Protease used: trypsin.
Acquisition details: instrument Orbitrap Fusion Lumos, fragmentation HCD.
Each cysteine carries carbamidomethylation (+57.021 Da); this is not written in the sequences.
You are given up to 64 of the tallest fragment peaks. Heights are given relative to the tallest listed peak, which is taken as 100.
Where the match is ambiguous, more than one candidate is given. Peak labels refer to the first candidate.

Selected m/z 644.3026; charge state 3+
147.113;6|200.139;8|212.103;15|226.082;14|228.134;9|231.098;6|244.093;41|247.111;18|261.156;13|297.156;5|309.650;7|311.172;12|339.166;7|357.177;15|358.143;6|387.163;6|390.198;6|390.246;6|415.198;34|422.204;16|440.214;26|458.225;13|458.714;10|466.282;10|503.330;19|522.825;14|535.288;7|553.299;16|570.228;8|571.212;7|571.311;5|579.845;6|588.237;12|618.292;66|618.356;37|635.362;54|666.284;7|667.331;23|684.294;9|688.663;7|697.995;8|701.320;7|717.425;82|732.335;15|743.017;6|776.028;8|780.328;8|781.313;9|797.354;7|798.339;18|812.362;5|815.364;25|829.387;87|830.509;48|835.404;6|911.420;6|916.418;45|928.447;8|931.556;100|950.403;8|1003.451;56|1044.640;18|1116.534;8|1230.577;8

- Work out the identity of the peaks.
  147.113,y1 +K
261.156,y2 +N
390.198,y3 +E
618.292,y5 +PM
309.650,y5++
732.335,y6 +N
829.387,y7 +P
415.198,y7++
916.418,y8 +S
458.714,y8++
1003.451,y9 +S
1116.534,y10 +L
1230.577,y11 +N
387.163,b4
588.237,b6 +NS
701.320,b7 +L
815.364,b8 +N
928.447,b9 +L
812.362,y7-NH3
570.228,b6-H2O
571.212,b6-NH3
684.294,b7-NH3
797.354,b8-H2O
798.339,b8-NH3
911.420,b9-NH3
358.143,int PME

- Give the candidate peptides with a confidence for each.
  NGNTNSLNLSSPNPMENK
Reliability: 99%

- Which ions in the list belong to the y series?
  y1, y2, y3, y5, y6, y7, y8, y9, y10 and y11.